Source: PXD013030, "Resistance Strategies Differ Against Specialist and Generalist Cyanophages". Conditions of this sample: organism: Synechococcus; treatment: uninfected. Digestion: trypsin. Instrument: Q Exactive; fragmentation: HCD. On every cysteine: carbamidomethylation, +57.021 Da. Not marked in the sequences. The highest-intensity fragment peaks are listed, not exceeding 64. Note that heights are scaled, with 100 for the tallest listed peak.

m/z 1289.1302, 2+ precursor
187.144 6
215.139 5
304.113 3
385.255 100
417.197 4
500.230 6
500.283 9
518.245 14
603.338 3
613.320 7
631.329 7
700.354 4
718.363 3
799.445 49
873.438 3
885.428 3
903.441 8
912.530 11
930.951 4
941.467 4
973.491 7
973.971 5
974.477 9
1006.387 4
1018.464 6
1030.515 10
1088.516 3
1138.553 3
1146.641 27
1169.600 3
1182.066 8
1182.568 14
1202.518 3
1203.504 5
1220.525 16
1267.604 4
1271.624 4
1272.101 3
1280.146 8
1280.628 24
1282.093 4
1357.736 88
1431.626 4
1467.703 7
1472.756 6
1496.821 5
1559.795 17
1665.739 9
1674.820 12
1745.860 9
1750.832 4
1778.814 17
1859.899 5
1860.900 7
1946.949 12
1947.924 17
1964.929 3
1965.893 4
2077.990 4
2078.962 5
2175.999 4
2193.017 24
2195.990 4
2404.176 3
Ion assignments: [(385.255, "y3 +PIR"), (500.283, "y4 +D"), (799.445, "y6 +WL"), (912.530, "y7 +I"), (1146.641, "y9 +PH"), (1357.736, "y11 +PN"), (1472.756, "y12 +D"), (1559.795, "y13 +S"), (1674.820, "y14 +D"), (1745.860, "y15 +A"), (873.438, "y15++"), (1859.899, "y16 +N"), (1946.949, "y17 +S"), (973.971, "y17++"), (1030.515, "y18++ +I"), (1138.553, "y20++ +TD"), (1182.066, "y21++ +S"), (215.139, "b2 +TI"), (518.245, "b5 +STD"), (631.329, "b6 +I"), (718.363, "b7 +S"), (903.441, "b9 +NA"), (1018.464, "b10 +D"), (1220.525, "b12 +SD"), (1431.626, "b14 +PN"), (1665.739, "b16 +PH"), (1778.814, "b17 +I"), (2077.990, "b19 +WL"), (2193.017, "b20 +D"), (500.230, "b5-H2O"), (613.320, "b6-H2O"), (700.354, "b7-H2O"), (885.428, "b9-H2O"), (1202.518, "b12-H2O"), (1203.504, "b12-NH3"), (2175.999, "b20-NH3"), (187.144, "a2"), (603.338, "a6"), (1750.832, "a17"), (1280.628, "precursor-NH3++"), (304.113, "int. STD"), (417.197, "int. ISTD"), (974.477, "y17++ M+1"), (1182.568, "y21++ M+1"), (1860.900, "y16 M+1")]
Best match: TISTDISNADSDPNPHIWLDPIR
Estimated probability: 0.99
Modifications: none | Elemental formula: C112H173N31O39 | Theoretical neutral mass: 2576.2507 Da | Intensity explained: 86% | Backbone bonds with an ion: 15 of 22 | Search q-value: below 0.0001 | Stretches of unproven order: T1-I2, T4-D5, P13-N14, P15-H16, W18-L19, P21-R23